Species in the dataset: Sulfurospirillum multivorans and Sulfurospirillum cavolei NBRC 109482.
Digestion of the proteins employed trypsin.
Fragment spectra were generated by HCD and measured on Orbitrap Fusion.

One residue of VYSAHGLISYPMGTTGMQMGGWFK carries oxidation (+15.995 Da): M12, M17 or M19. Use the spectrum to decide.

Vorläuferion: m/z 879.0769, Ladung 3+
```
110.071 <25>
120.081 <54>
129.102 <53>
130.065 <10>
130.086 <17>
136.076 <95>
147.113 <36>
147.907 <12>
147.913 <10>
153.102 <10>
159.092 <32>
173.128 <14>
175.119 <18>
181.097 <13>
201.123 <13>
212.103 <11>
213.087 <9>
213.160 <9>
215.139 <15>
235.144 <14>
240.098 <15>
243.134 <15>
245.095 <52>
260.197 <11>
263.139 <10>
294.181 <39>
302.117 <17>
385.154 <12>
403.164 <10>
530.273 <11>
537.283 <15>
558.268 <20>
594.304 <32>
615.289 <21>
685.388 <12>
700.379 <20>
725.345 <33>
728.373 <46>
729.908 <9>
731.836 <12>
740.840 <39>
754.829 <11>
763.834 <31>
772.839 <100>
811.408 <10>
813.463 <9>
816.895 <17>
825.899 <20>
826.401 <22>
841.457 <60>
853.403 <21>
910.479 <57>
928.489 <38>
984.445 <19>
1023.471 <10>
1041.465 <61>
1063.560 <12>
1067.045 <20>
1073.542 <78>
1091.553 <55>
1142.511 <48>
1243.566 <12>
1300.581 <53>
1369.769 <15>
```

The ion evidence from b16++ at 826.401, y10 at 1142.511 and y12 at 1300.581 matches a modified M12 and not a modification on M17. A modification at M12 accounts for y6 at 725.345, y10 at 1142.511 and y12 at 1300.581, whereas one at M19 does not. Result: site M12, VYSAHGLISYPM(+15.99)GTTGMQMGGWFK.

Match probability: 99%
Fragment annotation: 147.11 -> y1; 294.18 -> y2; 537.28 -> y4; 594.30 -> y5; 725.35 -> y6; 853.40 -> y7; 984.45 -> y8; 1041.47 -> y9; 1142.51 -> y10; 1243.57 -> y11; 1300.58 -> y12; 772.84 -> y14++; 263.14 -> b2; 558.27 -> b5; 615.29 -> b6; 728.37 -> b7; 841.46 -> b8; 928.49 -> b9; 1091.55 -> b10; 826.40 -> b16++; 129.10 -> y1-H2O; 130.09 -> y1-NH3; 740.84 -> y14-CH4SO++; 763.83 -> y14-H2O++; 910.48 -> b9-H2O; 1073.54 -> b10-H2O; 235.14 -> a2; 530.27 -> a5; 700.38 -> a7; 813.46 -> a8; 1063.56 -> a10; 173.13 -> internal IS-CO; 201.12 -> internal IS; 245.10 -> internal PM(+15.99); 302.12 -> internal PM(+15.99)G; 403.16 -> internal PM(+15.99)GT; 110.07 -> immonium H; 120.08 -> immonium F; 136.08 -> immonium Y; 159.09 -> immonium W